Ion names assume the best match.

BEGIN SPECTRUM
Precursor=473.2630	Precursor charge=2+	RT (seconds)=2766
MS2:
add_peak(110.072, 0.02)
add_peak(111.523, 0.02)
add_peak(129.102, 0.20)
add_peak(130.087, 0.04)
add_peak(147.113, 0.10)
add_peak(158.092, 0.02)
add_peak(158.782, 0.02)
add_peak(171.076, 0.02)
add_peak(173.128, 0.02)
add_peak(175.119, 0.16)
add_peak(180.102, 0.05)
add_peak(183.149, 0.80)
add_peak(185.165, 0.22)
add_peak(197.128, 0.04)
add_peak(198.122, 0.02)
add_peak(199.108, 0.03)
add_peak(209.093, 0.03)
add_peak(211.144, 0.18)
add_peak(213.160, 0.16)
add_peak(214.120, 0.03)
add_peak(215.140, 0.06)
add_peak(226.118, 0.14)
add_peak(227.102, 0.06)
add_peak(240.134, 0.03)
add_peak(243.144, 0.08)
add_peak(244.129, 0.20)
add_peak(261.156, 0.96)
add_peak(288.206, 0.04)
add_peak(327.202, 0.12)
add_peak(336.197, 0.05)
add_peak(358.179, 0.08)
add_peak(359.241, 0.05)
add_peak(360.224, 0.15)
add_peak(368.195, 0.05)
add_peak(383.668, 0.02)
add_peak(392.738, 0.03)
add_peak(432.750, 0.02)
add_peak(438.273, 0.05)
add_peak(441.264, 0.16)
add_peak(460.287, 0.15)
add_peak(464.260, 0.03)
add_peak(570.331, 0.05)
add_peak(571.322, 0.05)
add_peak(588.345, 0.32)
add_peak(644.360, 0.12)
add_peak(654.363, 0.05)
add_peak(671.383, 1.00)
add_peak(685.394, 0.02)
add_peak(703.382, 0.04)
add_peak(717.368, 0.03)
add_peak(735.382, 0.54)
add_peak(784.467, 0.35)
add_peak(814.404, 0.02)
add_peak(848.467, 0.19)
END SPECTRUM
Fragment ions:
- y1, 175.119
- y2, 288.206
- y3, 359.241
- y4, 460.287
- y5, 588.345
- y6, 735.382
- y6^2, 368.195
- y7, 848.467
- b2, 211.144
- b3, 358.179
- y1-17, 158.092
- y5-18, 570.331
- y5-17, 571.322
- y6-64, 671.383
- y6-18, 717.368
- y6-64^2, 336.197
- y7-64, 784.467
- a2, 183.149
- prec-64^2, 441.264
- prec-18^2, 464.260
Best match: PIM(ox)QTALR [very high, 99%]
Molecular formula: C40H72N12O12S
Theoretical neutral mass: 944.5113 Da
Protein's organism: Saccharomyces cerevisiae
Precursor neutral mass: 944.511 Da
Termini: one end was not made by the enzyme
Stretches of unproven order: none

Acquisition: Sampled organism(s): Saccharomyces cerevisiae. Experimental condition: material: mitochondria. Protein digestion was performed with trypsin. What were the spectra measured on? Orbitrap Exploris 480.